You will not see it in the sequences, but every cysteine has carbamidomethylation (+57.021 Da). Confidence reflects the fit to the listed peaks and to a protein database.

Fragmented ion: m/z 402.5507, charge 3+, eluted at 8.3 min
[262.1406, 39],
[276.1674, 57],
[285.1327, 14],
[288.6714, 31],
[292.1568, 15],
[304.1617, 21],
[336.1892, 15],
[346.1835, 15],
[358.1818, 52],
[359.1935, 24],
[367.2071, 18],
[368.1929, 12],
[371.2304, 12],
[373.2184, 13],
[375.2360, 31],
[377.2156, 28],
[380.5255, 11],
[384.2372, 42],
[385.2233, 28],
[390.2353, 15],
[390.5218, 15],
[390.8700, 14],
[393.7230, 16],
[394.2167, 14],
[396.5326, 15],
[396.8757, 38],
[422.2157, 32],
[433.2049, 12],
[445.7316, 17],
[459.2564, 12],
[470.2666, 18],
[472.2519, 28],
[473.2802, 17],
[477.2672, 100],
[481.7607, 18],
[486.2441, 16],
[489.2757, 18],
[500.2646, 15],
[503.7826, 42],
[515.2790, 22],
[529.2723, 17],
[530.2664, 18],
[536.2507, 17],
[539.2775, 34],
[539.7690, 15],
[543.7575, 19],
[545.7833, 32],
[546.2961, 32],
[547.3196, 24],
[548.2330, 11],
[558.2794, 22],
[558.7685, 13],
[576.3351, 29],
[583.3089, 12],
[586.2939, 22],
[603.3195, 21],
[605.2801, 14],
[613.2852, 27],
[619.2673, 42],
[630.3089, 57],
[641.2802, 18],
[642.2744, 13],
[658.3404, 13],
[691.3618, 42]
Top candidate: KDTGLDVSKDK
Match confidence: 0.99
Not ruled out: none
Calculated monoisotopic mass: 1204.6299 Da; Precursor error: +0.3 ppm; Bond coverage: 8 of 10; Protein match: Chaperone protein DnaK (dnaK, A0AAE6KSK2); Location: 239-249; Observed mass: 1204.630 Da; Order not shown by the fragments: T3-L5
Labelled peaks:
477.2672	y4+
630.3089	b6+
691.3618	y6+
262.1406	y2+
396.8757	precursor-NH3+++
539.2775	y10++
288.6714	y5++
576.3351	y5+
613.2852	b6-NH3+
515.2790	b5+
603.3195	precursor++
481.7607	y9++
530.2664	b10++
393.7230	y7-H2O++
346.1835	y6++
390.2353	y3+
394.2167	y7-NH3++
459.2564	y4-H2O+

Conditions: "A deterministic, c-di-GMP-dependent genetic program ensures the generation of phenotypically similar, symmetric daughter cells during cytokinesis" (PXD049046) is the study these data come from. The biological source of the sample is Myxococcus xanthus. Conditions of this sample: material: cells; treatment: biotin 100 µM and cephalexin 35 µg/ml; time: 4 h; medium: 1% CTT liquid medium; extract: streptavidin enrichment of biotinylated proteins, on-bead tryptic digest. Proteolysis was carried out with trypsin. Fragmentation: HCD; instrument: Orbitrap Exploris 480.